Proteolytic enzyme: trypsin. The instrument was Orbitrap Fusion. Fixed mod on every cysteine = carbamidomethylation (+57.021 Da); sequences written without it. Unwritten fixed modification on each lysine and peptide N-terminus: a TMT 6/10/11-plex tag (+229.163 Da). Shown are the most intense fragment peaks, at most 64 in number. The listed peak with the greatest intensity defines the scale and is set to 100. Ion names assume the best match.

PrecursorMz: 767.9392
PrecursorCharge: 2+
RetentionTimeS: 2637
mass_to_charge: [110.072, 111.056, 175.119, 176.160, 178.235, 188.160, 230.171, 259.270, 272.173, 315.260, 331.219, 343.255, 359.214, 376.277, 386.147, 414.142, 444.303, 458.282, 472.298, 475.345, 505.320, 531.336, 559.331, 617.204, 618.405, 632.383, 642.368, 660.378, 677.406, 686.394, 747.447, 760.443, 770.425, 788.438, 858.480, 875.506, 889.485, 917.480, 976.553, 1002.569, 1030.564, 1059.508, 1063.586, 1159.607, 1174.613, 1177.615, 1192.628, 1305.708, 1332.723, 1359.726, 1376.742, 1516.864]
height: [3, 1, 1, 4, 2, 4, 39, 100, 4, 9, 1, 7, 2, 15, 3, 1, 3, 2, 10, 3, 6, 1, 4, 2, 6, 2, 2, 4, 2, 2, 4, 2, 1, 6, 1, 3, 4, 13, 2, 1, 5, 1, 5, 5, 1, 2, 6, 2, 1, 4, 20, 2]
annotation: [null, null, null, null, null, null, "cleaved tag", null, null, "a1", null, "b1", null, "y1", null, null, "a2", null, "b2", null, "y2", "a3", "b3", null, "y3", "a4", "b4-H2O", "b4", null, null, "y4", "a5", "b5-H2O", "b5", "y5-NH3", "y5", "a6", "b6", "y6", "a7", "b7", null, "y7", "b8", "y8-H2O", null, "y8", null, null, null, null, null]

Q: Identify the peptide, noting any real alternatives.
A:
  IESTQELEK (99%)

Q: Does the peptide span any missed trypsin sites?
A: No site was missed.

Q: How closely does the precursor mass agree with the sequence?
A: The calculated value is m/z 767.9401, and the resulting error is -1.1 ppm.

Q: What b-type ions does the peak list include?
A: b1, b2, b3, b4, b5, b6, b7 and b8.

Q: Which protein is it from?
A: Thioredoxin-like protein YtpP (ytpP, O34357), residues 4 to 12.